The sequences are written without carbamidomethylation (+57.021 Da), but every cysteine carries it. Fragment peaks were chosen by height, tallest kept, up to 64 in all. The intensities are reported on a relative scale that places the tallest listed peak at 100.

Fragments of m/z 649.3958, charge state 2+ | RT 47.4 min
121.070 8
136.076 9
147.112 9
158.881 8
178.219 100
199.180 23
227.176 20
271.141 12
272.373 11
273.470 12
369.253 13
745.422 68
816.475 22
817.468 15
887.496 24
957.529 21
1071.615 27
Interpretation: ILLAAAPTSK[GG]AK (90%)
Mods: a diglycine remnant of ubiquitin on K10
Molecular formula: C58H104N16O17
Calculated monoisotopic mass: 1296.7765 Da
Matched intensity: 46%
Residues whose order the peaks leave open: L3-A4, P7-A11
Peak assignments:
147.112 y1
745.422 y6
887.496 y8
1071.615 y10
227.176 b2
199.180 a2
369.253 internal LLAA

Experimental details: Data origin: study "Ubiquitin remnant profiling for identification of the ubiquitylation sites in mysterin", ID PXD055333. Source species: Homo sapiens. Recorded for this sample: strain: HEK293T; material: cells; genotype: mysterin RZ finger mutant (H4509A) overexpression; extract: K-ε-GG ubiquitin remnant peptide enrichment. Cleavage enzyme: trypsin. The instrument in this experiment was Orbitrap Fusion Lumos; ions were fragmented by HCD.